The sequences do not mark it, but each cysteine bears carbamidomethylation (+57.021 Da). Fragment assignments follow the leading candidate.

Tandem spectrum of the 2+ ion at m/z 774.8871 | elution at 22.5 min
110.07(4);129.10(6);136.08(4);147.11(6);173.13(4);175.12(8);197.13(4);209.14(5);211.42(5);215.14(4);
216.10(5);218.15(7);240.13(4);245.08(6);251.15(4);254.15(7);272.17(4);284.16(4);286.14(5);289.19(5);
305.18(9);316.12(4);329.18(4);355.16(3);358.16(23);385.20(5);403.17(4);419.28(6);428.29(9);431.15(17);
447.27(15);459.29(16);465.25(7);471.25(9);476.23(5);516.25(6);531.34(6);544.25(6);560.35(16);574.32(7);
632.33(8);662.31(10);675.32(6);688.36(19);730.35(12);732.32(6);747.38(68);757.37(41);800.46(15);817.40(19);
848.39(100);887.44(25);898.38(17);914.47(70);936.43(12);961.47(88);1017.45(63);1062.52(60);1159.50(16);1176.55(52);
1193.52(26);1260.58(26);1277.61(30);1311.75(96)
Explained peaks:
147.11	y1
218.15	y2
289.19	y3
459.29	y5
574.32	y6
688.36	y7
848.39	y8
961.47	y9
1062.52	y10
1176.55	y11
1277.61	y12
1260.58	b12
129.10	y1-H2O
730.35	y14-H2O++
254.15	b3-H2O
286.14	int. DGL
Proposed peptide: ASITNTLCNDGLAAK - 99%
PTMs: only the fixed ones; Chemical formula: C63H109N19O24S; Monoisotopic mass: 1547.7614 Da; Precursor error: -1.1 ppm; Measured neutral mass: 1547.760 Da

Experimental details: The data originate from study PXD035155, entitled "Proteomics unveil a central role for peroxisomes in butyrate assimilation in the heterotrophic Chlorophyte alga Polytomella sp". Material from Polytomella sp. SAG 198.80 was analysed. Sample details: strain: SAG 198.80; material: cells; medium: HAP medium with acetate (1 gC/L); time: exponential growth phase. enzyme=trypsin. Instrument = Q Exactive HF.